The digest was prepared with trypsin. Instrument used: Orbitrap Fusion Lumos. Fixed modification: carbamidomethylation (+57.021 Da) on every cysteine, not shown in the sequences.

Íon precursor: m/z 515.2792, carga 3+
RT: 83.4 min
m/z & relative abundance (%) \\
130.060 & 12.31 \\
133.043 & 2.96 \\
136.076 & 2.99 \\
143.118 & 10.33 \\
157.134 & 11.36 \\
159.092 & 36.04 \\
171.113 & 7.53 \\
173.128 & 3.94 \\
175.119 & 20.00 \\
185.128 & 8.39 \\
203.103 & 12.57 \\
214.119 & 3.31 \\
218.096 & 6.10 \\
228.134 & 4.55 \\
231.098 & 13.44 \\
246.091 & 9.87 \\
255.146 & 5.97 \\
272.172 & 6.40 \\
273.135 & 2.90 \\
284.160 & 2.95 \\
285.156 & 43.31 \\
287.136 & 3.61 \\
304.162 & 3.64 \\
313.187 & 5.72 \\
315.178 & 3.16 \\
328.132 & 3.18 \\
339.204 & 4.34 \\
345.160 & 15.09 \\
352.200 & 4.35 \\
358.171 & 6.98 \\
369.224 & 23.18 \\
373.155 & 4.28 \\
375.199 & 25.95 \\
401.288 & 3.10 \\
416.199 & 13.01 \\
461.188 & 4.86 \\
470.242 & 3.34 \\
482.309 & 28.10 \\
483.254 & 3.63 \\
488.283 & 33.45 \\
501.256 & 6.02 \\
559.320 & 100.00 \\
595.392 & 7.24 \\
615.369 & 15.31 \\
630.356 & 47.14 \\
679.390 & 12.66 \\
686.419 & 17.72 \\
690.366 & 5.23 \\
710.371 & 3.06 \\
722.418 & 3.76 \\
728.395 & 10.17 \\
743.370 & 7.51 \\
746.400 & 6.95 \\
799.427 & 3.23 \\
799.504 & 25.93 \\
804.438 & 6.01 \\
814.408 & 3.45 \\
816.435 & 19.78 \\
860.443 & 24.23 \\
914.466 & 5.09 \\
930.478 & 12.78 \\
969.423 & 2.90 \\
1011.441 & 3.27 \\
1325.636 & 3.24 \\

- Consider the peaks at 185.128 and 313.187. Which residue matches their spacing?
  The observed gap, 128.059, agrees with the residue mass of glutamine (Q), 128.059.

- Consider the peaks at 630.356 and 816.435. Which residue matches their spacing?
  The gap equals 186.079 and corresponds to tryptophan (W), which has a residue mass of 186.079.

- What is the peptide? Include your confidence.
  LAQSTINWAAIAER (0.99)

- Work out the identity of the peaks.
  y1 175.119 | y2 304.162 | y3 375.199 | y4 488.283 | y5 559.320 | y6 630.356 | y7 816.435 | y8 930.478 | b2 185.128 | b3 313.187 | b7 728.395 | b8 914.466 | y2-NH3 287.136 | y3-NH3 358.171 | b5-H2O 483.254 | a2 157.134 | int. IN 228.134 | immonium W 159.092
Likely interfering peptide: TTEEVLNCILPPR, 3+, precursor 514.61. Ions: b2 203.103 | y2 272.172 | y3 369.224 | b4 461.188 | y4 482.309 | y5 595.392